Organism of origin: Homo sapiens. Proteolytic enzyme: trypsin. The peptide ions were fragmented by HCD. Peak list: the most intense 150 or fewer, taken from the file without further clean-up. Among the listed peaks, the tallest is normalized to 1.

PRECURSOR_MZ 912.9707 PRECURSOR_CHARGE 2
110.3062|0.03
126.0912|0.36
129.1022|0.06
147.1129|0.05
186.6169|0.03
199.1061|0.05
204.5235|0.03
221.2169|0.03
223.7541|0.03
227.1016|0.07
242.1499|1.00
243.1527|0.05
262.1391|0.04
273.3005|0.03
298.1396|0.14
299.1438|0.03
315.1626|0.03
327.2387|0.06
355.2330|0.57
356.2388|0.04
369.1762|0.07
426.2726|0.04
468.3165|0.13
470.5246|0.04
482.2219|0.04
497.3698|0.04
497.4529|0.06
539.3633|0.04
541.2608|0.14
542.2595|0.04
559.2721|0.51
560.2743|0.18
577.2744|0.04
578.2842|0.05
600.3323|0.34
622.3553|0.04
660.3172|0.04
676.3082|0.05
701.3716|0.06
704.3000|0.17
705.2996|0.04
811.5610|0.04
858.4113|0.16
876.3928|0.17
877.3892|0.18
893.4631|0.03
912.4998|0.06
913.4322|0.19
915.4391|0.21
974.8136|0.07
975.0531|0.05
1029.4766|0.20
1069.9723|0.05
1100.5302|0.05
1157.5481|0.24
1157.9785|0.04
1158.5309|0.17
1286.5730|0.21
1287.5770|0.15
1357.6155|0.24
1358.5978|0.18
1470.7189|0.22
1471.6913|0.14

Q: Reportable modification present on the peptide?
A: Yes, it bears acetylation on the N-terminus.

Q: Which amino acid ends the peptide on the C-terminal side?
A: Lysine, written K.

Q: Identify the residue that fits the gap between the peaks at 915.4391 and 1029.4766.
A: Here the gap is 114.0375, a match for asparagine (N) with its residue mass of 114.0429.

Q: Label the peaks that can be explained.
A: 147.1129 y_1, 262.1391 y_2, 559.2721 y_5, 660.3172 y_6, 858.4113 y_8, 915.4391 y_9, 1029.4766 y_10, 1100.5302 y_11, 1157.5481 y_12, 1286.5730 y_13, 1357.6155 y_14, 1470.7189 y_15, 242.1499 b_2, 355.2330 b_3, 468.3165 b_4, 539.3633 b_5, 129.1022 y_1-H2O, 315.1626 y_3-H2O, 541.2608 y_5-H2O, 893.4631 b_9-NH3, 327.2387 a_3, 199.1061 int PT, 227.1016 int PE, 298.1396 int PEA, 243.1527 b_2 isotope, 299.1438 int PEA isotope, 356.2388 b_3 isotope, 542.2595 y_5-H2O isotope, 560.2743 y_5 isotope, 1287.5770 y_13 isotope

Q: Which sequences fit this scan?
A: (+42.01)-AKIIAEGANGPTTPEADK
Match probability: 0.98

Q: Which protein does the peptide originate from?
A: Glutamate dehydrogenase 2, mitochondrial (GLUD2, P49448), residues 398 to 415; it is shared, with other genes numbering 1.

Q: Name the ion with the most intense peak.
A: Identity of m/z 242.1499: b_2 - the first 2 residues (AK), charge 1+.